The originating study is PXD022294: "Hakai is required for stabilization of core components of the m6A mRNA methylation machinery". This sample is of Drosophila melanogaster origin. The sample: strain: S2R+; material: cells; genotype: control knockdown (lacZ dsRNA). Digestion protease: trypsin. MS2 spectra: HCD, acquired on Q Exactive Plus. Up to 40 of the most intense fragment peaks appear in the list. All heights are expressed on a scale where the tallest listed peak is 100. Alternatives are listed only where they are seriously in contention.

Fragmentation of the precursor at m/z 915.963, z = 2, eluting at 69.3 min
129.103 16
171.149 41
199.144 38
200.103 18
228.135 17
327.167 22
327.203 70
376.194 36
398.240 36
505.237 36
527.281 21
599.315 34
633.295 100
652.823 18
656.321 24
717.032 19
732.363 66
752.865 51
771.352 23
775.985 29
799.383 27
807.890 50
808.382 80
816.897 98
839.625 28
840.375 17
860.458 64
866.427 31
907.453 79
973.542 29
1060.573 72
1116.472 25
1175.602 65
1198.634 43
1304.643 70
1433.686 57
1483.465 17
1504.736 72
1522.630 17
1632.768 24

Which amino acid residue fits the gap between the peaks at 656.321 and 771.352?
The distance between the peaks is 115.031, which fits the residue mass of aspartate (D), 115.027.

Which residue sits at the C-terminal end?
Arginine, written R.

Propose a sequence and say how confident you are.
VVQAEEDSLKVQENSR, probability 99%

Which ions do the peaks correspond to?
ion	m/z
y_3	376.194
y_4	505.237
y_5	633.295
y_6	732.363
y_7	860.458
y_8	973.542
y_9	1060.573
y_10	1175.602
y_11	1304.643
y_11++	652.823
y_12	1433.686
y_13	1504.736
y_13++	752.865
y_14	1632.768
y_14++	816.897
y_15++	866.427
b_2	199.144
b_3	327.203
b_4	398.240
b_5	527.281
b_6	656.321
b_7	771.352
b_11	1198.634
y_14-H2O++	807.890
y_14-NH3++	808.382
b_8-H2O	840.375
a_2	171.149
prec-NH3++	907.453
int QA	200.103
int VQ	228.135

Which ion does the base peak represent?
m/z 633.295 is identified as y_5, representing the last 5 residues (QENSR), charge 1+.

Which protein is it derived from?
Protein lava lamp (lva, Q8MSS1), residues 284 to 299.

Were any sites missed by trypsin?
1, namely after K10.